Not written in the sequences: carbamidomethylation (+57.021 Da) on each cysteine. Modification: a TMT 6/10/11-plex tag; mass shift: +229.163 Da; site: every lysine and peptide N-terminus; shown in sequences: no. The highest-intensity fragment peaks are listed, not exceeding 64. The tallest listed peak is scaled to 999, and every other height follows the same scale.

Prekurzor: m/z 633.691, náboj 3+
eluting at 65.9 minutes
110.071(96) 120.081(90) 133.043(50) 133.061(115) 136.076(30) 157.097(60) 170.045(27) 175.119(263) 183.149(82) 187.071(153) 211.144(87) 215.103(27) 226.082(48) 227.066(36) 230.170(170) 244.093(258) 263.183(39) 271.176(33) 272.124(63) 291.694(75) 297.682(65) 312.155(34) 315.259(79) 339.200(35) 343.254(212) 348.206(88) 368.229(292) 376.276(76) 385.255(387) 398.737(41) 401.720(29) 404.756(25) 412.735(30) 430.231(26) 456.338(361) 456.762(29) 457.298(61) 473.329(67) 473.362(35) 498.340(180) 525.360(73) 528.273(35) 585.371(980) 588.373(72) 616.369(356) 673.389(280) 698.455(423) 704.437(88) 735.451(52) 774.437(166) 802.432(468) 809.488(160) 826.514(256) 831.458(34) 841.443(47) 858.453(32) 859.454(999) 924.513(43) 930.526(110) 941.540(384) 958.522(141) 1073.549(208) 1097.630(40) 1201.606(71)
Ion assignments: 175.119: y1 +R, 385.255: y3 +PL, 498.340: y4 +L, 585.371: y5 +S, 698.455: y6 +L, 826.514: y7 +Q, 941.540: y8 +D, 1097.630: y10 +GV, 343.254: b1 +I, 456.338: b2 +L, 616.369: b3 +C, 673.389: b4 +G, 802.432: b5 +E, 859.454: b6 +G, 958.522: b7 +V, 1073.549: b8 +D, 1201.606: b9 +Q, 271.176: y2-NH3, 368.229: y3-NH3, 809.488: y7-NH3, 404.756: y7-H2O++, 924.513: y8-NH3, 841.443: b6-H2O, 315.259: a1, 588.373: a3, 774.437: a5, 831.458: a6, 930.526: a7, 157.097: internal GV, 183.149: internal LP-CO, 187.071: internal GE, 211.144: internal LP, 215.103: internal VD, 244.093: internal DQ, 272.124: internal GVD, 133.043: immonium C(cam), 230.170: whole tag
Peptide: ILCGEGVDQLSLPLR
Estimated confidence: 99%
Chemical formula: C80[13C]4H144N21[15N]O25S; Calculated monoisotopic mass: 1898.0498 Da; Backbone bonds with an ion: 13 of 14; Protein: 2-aminomuconic semialdehyde dehydrogenase (Aldh8a1, Q8BH00); Residues: 352-366; Species: Mus musculus; Observed mass: 1898.051 Da

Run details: Derived from Mus musculus. Tissue-resolved proteome and N-glycoproteome atlas of adult male and female C57BL/6N mice across many tissues. Each tissue was analysed as a TMT 11-plex set of five males and five females plus a pooled reference. Sample conditions: strain: C57BL/6N; sex: male and female mixed in TMT set. Digestion: trypsin. Mass spectrometer Orbitrap Exploris 240, fragmentation HCD.